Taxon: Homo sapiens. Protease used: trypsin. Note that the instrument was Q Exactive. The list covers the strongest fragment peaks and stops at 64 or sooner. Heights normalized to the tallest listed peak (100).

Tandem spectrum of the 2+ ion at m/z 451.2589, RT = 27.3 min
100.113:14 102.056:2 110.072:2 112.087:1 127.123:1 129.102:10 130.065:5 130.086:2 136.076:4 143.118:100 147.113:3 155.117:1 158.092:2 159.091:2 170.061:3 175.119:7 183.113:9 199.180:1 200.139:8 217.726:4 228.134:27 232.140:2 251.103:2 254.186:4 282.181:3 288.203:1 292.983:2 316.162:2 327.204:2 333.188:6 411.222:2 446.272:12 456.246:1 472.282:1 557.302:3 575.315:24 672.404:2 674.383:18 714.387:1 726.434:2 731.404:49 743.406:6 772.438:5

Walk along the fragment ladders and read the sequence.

Since the precursor at m/z 451.2589 has charge 2+, its neutral mass is 900.503 Da.

Series: y; read from: C-terminus; start: water plus a proton (19.018):
y1 175.119: +156.101 = R
y2 232.140: +57.021 = G
y3 333.188: +101.048 = T
y4 446.272: +113.084 = L/I
y5 575.315: +129.043 = E
y6 674.383: +99.068 = V
y7 731.404: +57.021 = G
Gap from the last y ion to MH+: 170.11 = L/I with the terminal +57.02

Starting from a proton (1.007), the b series reads from the N-terminus:
b2 228.134: +227.127 = a gap, perhaps A + R, or L/I + N, or Q + V
b3 327.204: +99.070 = V
b4 456.246: +129.042 = E

The matched sequence, [Carbamidomethyl]-IGVELTGR, has a theoretical mass of 900.503 Da. The masses do not tell L from I, so that choice is not read from the ladders.

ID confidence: 0.85
Fragment matches: Imm-E (102.06); Imm-R-NH3 (112.09); a1 (143.12); y1-NH3 (158.09); y1 (175.12); a2 (200.14); b2 (228.13); y2 (232.14); y3-NH3 (316.16); b3 (327.20); y3 (333.19); y4 (446.27); b4 (456.25); y5-H2O (557.30); y5 (575.32); y6 (674.38); y7 (731.40)